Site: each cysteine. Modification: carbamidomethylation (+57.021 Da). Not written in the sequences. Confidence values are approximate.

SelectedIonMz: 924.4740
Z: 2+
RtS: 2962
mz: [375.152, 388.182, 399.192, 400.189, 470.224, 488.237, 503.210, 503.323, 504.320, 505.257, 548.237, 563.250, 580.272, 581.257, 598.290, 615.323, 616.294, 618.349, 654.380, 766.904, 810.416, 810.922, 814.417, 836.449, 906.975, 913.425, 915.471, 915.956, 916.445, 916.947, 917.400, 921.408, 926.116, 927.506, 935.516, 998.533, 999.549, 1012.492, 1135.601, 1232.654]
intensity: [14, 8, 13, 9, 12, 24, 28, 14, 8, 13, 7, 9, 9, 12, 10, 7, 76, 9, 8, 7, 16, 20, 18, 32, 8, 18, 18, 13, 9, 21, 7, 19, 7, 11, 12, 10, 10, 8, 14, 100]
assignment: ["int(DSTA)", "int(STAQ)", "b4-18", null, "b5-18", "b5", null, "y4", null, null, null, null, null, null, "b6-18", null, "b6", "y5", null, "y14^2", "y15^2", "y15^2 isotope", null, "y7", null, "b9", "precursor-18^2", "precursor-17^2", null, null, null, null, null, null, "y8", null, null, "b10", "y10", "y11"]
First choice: IDSTAQPEAVFADEVKK
Posterior probability: 0.99
Mods: none | Elemental formula: C81H130N20O29 | Theoretical neutral mass: 1846.9313 Da | Bond coverage: 9 of 16 | Cleavage: one end was not made by the enzyme | Residues whose order the peaks leave open: I1-D2, T4-A5, E8-A9, F11-A12, E14-K17

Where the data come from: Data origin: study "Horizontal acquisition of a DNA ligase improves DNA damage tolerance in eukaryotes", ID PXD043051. The sample material stems from Adineta vaga. Conditions of this sample: material: whole animal soluble protein extract. The digesting enzyme was trypsin. Instrument | timsTOF Pro.